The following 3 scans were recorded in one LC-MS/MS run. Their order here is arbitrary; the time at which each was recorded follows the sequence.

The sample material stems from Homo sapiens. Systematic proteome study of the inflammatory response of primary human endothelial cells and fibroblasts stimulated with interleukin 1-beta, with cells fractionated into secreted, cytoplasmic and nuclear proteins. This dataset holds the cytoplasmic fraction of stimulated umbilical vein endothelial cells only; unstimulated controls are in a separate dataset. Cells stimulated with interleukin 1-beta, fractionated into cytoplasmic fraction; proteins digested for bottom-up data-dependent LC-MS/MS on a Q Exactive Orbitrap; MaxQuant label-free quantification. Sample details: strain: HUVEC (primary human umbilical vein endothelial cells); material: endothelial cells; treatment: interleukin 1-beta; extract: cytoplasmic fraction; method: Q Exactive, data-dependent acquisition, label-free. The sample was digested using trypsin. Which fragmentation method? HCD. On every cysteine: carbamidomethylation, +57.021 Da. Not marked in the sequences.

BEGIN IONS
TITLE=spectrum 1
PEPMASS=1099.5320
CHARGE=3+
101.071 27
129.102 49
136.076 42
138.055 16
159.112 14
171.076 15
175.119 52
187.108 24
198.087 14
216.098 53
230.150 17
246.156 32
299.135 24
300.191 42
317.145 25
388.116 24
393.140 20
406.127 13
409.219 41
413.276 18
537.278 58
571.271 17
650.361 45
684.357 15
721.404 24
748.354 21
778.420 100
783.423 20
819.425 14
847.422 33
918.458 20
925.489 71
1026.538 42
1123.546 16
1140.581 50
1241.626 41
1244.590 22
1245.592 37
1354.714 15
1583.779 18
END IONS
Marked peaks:
175.119,y1
246.156,y2
409.219,y3
537.278,y4
650.361,y5
721.404,y6
778.420,y7
925.489,y8
1026.538,y9
1140.581,y10
1241.626,y11
1354.714,y12
1583.779,y15
230.150,b2
748.354,b6
847.422,b7
918.458,b8
1123.546,y10-NH3
571.271,b5-CH4SO
684.357,b6-CH4SO
783.423,b7-CH4SO
819.425,a7
198.087,internal SQ-H2O
216.098,internal SQ
299.135,internal TSQ-H2O
317.145,internal TSQ
388.116,internal EEM[Oxidation]-H2O
393.140,internal YGGD
406.127,internal EEM[Oxidation]
101.071,immonium Q
136.076,immonium Y
What it could be:
#1 TKEEM[Oxidation]IVATSQTSQYGGDLTNTFGAIQYAR (98%)
Eluted at 152.4 min

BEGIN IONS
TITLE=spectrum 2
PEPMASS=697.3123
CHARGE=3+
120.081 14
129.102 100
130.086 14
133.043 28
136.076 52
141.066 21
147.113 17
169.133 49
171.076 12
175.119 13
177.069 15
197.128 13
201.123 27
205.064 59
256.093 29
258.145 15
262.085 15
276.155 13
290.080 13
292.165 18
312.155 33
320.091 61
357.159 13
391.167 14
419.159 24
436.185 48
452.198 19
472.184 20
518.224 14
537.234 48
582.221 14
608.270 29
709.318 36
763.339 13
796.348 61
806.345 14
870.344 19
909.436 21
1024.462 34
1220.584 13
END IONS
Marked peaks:
147.113,y1
276.155,y2
436.185,y3
537.234,y4
608.270,y5
709.318,y6
796.348,y7
909.436,y8
1024.462,y9
1220.584,y11
205.064,b2
320.091,b3
419.159,b4
582.221,b5
870.344,b7
129.102,y1-H2O
130.086,y1-NH3
258.145,y2-H2O
141.066,b2-CH4SO
256.093,b3-CH4SO
518.224,b5-CH4SO
806.345,b7-CH4SO
177.069,a2
391.167,a4
169.133,internal PV-CO
197.128,internal PV
201.123,internal LS
262.085,internal TC
290.080,internal CE
292.165,internal YK
312.155,internal PVD
357.159,internal CPV
452.198,internal YKC
472.184,internal CPVD
133.043,immonium C(cam)
136.076,immonium Y
What it could be:
#1 M[Oxidation]GDVYKCPVDLSTATCEK (99%)
Eluted at 64.0 min

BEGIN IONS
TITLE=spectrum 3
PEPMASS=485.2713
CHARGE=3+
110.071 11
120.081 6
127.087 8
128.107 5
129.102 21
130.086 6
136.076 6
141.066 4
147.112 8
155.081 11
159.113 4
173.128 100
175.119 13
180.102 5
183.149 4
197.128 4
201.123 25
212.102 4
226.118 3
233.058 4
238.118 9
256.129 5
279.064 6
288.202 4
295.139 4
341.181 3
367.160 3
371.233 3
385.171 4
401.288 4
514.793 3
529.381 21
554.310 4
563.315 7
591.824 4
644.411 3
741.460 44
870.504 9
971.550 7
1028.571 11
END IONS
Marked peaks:
175.119,y1
288.202,y2
401.288,y3
529.381,y4
644.411,y5
741.460,y6
371.233,y6²⁺
870.504,y7
971.550,y8
1028.571,y9
514.793,y9²⁺
563.315,y10²⁺
591.824,y11²⁺
201.123,b2
554.310,y10-H2O²⁺
173.128,a2
127.087,internal GP-CO
155.081,internal GP
212.102,internal GPG
226.118,internal AGP
238.118,internal PGT-H2O
256.129,internal PGT
341.181,internal PDK
385.171,internal PGTE
What it could be:
#1 SLAGPGTEPDKILR (99%)
Eluted at 53.0 min